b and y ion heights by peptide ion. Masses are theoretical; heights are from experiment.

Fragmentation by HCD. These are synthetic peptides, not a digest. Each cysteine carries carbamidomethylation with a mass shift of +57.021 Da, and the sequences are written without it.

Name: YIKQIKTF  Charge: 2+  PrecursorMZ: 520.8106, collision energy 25
166.09 15 y1
267.13 63 y2
277.15 33 b2
382.74 71 y6^2
387.75 9 b6^2
395.23 17 y3
405.25 6 b3
438.27 64 b7^2
439.28 14 y7^2
508.31 14 y4
533.31 16 b4
636.37 25 y5
646.39 31 b5
764.47 100 y6
774.49 35 b6
875.53 5 b7
877.55 7 y7

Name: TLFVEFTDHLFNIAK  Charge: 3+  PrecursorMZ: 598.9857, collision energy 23
147.11 1 y1
215.14 26 b2
218.15 1 y2
331.23 1 y3
362.21 5 b3
421.75 1 y7^2
445.28 1 y4
461.28 1 b4
479.26 1 y8^2
529.79 1 y9^2
590.32 1 b5
592.35 1 y5
603.32 4 y10^2
667.84 12 y11^2
705.43 1 y6
717.37 20 y12^2
790.91 100 y13^2
842.49 1 y7
847.45 2 y14^2
957.52 1 y8
1058.56 1 y9
1205.63 1 y10
1334.67 1 y11

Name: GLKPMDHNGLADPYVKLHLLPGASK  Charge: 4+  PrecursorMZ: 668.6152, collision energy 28
147.11 29 y1
171.11 13 b2
234.14 17 y2
390.20 9 b7^2
411.75 12 y8^2
447.22 27 b8^2
459.26 50 y5
468.29 16 y9^2
475.73 13 b9^2
532.27 34 b10^2
567.79 13 b11^2
572.34 13 y6
625.30 42 b12^2
642.33 27 b6
663.01 29 b18^3
685.42 18 y7
711.93 94 y13^2
715.72 10 y20^3
738.40 13 b20^3
755.36 17 b14^2
769.44 13 y14^2
779.39 11 b7
791.75 100 y22^3
804.96 25 y15^2
813.44 9 b23^3
822.48 18 y8
834.45 20 y23^3
890.01 26 y17^2
935.57 10 y9
947.03 11 y18^2

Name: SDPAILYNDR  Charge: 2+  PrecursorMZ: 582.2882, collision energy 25
175.12 2 y1
203.07 4 b2
290.15 1 y2
300.12 3 b3
371.16 12 b4
397.21 1 y6^2
404.19 4 y3
432.73 1 y7^2
481.26 100 y8^2
484.24 12 b5
538.77 1 y9^2
567.25 23 y4
597.32 5 b6
680.34 39 y5
760.39 1 b7
793.42 20 y6
864.46 8 y7
874.43 1 b8
961.51 9 y8
1076.54 1 y9

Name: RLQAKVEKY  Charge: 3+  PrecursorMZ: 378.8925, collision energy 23
182.08 53 y1
269.65 8 y4^2
270.19 7 b2
299.20 6 b5^2
310.18 11 y2
348.73 16 b6^2
398.25 14 b3
413.25 13 b7^2
439.22 10 y3
469.29 37 b4
477.30 100 b8^2
538.29 33 y4
597.38 17 b5
666.38 8 y5
696.45 8 b6
737.42 7 y6
825.49 15 b7

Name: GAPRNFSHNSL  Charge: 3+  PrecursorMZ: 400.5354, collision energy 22
129.07 13 b2
132.10 5 y1
219.13 2 y2
333.18 1 y3
434.21 1 b8^2
470.24 1 y4
487.74 2 y8^2
491.24 3 b9^2
534.75 7 b10^2
536.27 100 y9^2
557.27 2 y5

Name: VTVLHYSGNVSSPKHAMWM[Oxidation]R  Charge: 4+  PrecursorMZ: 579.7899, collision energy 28
175.12 6 y1
201.12 44 b2
416.20 11 y10^3
424.19 14 y6^2
488.24 5 y7^2
508.23 7 y3
536.76 29 y8^2
579.30 39 b11^2
589.61 5 y15^3
623.79 69 y10^2
635.29 49 y16^3
639.27 5 y4
672.99 20 y17^3
673.33 56 y11^2
706.01 65 y18^3
710.31 6 y5
739.69 100 y19^3
758.86 7 y13^2
802.38 22 y14^2
847.37 7 y6
883.91 32 y15^2
952.44 16 y16^2
971.49 35 b9

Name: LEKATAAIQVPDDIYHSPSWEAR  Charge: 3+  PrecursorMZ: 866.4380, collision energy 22
175.12 14 y1
243.13 28 b2
246.16 32 y2
371.23 24 b3
442.27 42 b4
485.23 18 y8^2
543.31 40 b5
614.35 44 b6
623.30 28 y10^2
680.82 24 y11^2
685.39 32 b7
745.36 49 y6
786.86 89 y13^2
798.47 31 b8
832.39 63 y7
836.39 61 y14^2
883.46 22 b16^2
900.42 56 y15^2
926.53 18 b9
926.98 28 b17^2
956.96 82 y16^2
969.45 33 y8
992.48 80 y17^2
1025.60 42 b10
1028.00 63 y18^2
1078.52 100 y19^2
1114.04 69 y20^2
1176.58 15 b21^2
1178.09 14 y21^2
1572.71 23 y13

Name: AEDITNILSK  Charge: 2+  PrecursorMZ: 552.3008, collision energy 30
147.11 26 y1
201.09 73 b2
234.14 19 y2
316.11 56 b3
347.23 19 y3
429.20 6 b4
460.31 6 y4
574.36 18 y5
675.40 73 y6
757.37 3 b7
788.49 24 y7
903.51 100 y8
1032.56 5 y9